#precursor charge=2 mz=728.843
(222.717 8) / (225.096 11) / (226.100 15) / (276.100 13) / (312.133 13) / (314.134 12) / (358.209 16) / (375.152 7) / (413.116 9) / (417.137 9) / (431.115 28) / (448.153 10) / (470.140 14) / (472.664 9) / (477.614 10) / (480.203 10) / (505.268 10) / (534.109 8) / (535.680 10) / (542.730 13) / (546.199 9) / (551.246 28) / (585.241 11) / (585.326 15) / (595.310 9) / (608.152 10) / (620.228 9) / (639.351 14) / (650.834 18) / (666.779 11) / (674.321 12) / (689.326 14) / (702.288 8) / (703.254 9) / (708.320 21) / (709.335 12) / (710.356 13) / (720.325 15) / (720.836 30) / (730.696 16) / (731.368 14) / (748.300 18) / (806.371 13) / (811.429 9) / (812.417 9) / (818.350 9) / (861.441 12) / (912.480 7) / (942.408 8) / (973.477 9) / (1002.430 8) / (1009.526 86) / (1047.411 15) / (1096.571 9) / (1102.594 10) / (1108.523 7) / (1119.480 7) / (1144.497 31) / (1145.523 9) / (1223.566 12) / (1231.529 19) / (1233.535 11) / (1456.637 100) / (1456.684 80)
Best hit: M[Oxidation]NADPTTASYTIR (prob. 0.90)
PTMs: oxidation on M1; Intensity explained: 26%; Bonds covered: 4 of 12; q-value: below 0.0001; Source protein: GCN5-related N-acetyltransferase (CCNA_02154, A0A0H3C8C5)
Labelled peaks: y9 (1009.526), parent (1456.684), b4-NH3 (431.115), parent-NH3²⁺ (720.325), y5 (639.351), b4 (448.153), y9²⁺ (505.268), y7 (811.429), b8 (818.350), y8 (912.480)

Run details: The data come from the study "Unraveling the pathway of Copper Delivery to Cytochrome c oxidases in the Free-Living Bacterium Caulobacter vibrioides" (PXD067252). Sample: Caulobacter vibrioides NA1000. Experimental condition: strain: NA1000; material: whole cells. Digestion protease: trypsin. The measurements were made on timsTOF Pro.